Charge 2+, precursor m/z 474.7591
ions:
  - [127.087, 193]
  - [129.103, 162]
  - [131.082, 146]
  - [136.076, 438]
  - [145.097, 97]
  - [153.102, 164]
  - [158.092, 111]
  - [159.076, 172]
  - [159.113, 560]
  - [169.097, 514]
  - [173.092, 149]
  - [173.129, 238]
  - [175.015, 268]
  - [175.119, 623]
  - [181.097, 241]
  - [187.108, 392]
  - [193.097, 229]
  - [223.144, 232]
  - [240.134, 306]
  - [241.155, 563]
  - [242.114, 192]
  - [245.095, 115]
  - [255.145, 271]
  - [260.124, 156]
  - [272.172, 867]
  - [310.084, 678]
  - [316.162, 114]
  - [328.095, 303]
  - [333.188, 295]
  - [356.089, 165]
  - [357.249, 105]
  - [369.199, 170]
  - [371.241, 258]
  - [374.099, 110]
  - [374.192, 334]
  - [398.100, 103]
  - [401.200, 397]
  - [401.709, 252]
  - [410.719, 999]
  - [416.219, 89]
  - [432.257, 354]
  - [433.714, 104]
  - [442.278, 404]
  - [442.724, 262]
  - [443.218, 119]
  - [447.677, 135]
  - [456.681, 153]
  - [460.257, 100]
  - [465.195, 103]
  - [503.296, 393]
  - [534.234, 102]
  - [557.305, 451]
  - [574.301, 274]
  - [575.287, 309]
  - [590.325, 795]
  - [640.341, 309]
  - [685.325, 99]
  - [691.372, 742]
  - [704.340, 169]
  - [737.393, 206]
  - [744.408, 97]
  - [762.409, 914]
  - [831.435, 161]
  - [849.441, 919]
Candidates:
#1 VSATSAVGTR (prob. 99%)
Molecular formula: C38H69N13O15
Theoretical neutral mass: 947.5036 Da
Intensity explained: 39%
Backbone bonds with an ion: 8 of 9
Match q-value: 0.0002
Source protein: Choline/carnitine acyltransferase domain-containing protein (PTSG_05934, F2UD75)
Position in protein: 414-423
Annotation: y(1) 175.119, y(3) 333.188, y(4) 432.257, y(5) 503.296, y(6) 590.325, y(7) 691.372, y(8) 762.409, y(9) 849.441, b(2) 187.108, y(1)-NH3 158.092, y(3)-NH3 316.162, y(9)-H2O 831.435, y(9)-H2O^2+ 416.219, b(2)-H2O 169.097, b(3)-H2O 240.134, a(2) 159.113, internal SAT-H2O 242.114, internal SAT 260.124
Another precursor seems to contribute: M(ox)PM(ox)DAVPR (2+), giving b(2) 245.095, y(2) 272.172, y(3) 371.241, y(4) 442.278, y(5) 557.305, y(6) 704.340

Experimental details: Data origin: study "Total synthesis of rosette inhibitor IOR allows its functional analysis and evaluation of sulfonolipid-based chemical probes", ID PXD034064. Digestion enzyme: trypsin.